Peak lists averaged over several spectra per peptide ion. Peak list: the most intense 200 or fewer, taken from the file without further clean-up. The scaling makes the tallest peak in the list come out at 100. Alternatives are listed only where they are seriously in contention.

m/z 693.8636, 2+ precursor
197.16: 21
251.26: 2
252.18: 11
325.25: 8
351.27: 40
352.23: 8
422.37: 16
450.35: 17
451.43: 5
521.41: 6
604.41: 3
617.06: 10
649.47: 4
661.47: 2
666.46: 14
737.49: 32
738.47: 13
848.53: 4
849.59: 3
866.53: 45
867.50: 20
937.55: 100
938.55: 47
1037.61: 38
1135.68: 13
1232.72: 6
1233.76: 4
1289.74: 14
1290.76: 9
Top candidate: PGPVVAEAMFVNR 0.99
Mods: none
Elemental formula: C62H99N17O17S
Calculated mass: 1385.7126 Da
Explained intensity: 86%
Backbone bonds with an ion: 8 of 12
Residues the ladder does not order: M9-R13
Peak annotations: b(3) 252.18, b(4) 351.27, b(4) 13C 352.23, a(5) 422.37, b(5) 450.35, b(5) 13C 451.43, b(6) 521.41, y(11)(2+) 617.06, y(5)-NH3 649.47, y(5) 666.46, y(6) 737.49, y(6) 13C 738.47, y(7)-H2O 848.53, y(7)-H2O 13C 849.59, y(7) 866.53, y(7) 13C 867.50, y(8) 937.55, y(8) 13C 938.55, y(10) 1135.68, y(11) 1232.72, y(11) 13C 1233.76, y(12) 1289.74, y(12) 13C 1290.76

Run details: organism=Zea mays. The spectra were recorded with HCD fragmentation. MS2 resolution: low (0.5 m/z tolerance).